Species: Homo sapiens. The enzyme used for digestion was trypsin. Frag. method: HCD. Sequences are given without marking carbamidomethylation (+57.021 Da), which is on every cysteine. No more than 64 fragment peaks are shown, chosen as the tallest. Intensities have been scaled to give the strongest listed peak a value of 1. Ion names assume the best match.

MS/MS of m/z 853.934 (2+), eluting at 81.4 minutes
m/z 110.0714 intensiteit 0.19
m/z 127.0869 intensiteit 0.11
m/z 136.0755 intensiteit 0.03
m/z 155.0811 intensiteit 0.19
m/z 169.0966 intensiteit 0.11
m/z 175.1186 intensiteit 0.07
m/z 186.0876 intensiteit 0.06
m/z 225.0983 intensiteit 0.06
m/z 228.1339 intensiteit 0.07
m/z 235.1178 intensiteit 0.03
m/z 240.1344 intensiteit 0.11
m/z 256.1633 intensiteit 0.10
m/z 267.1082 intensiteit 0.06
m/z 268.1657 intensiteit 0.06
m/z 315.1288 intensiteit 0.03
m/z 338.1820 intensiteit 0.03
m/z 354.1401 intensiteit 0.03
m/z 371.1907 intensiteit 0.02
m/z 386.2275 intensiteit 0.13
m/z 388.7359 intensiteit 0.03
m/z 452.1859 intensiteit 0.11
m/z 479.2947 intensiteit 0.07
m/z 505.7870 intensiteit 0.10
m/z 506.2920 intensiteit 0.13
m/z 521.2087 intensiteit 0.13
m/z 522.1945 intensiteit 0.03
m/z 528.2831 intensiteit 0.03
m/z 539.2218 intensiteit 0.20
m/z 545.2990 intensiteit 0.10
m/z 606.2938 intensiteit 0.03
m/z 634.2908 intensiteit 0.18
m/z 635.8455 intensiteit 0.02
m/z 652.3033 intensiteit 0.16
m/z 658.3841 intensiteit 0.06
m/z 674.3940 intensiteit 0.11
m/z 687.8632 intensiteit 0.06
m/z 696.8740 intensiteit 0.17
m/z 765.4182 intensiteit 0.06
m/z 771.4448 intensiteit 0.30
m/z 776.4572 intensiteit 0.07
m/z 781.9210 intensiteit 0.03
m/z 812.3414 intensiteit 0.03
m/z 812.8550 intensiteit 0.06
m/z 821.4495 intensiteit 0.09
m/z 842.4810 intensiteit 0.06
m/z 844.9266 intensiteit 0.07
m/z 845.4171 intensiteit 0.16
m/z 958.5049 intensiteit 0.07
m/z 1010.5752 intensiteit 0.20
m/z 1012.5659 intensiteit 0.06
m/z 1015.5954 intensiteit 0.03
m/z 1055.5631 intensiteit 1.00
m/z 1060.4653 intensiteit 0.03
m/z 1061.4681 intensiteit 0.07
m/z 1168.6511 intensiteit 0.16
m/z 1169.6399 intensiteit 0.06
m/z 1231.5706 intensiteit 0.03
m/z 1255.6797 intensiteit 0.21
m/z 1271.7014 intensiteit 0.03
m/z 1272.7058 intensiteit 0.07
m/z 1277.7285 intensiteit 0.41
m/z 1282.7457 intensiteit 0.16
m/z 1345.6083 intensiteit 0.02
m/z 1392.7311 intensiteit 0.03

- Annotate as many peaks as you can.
  y1 175.12
y5 545.30
y6 658.38
y7 821.45
y8 958.50
y9 1055.56
y9++ 528.28
y10 1168.65
y11 1255.68
y12 1392.73
y12++ 696.87
b2 186.09
b3 315.13
b4 452.19
b5 539.22
b6 652.30
y12-H2O++ 687.86
b5-H2O 521.21
b5-NH3 522.19
b6-H2O 634.29
prec-H2O++ 844.93
prec-NH3++ 845.42
HS internal 225.10
PH internal 235.12
EH internal 267.11
HSL internal 338.18
EHS internal 354.14
GALE internal 371.19
immonium H 110.07
immonium Y 136.08

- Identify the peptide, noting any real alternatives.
  NAEHSLPHYLGALER
Match confidence: 0.99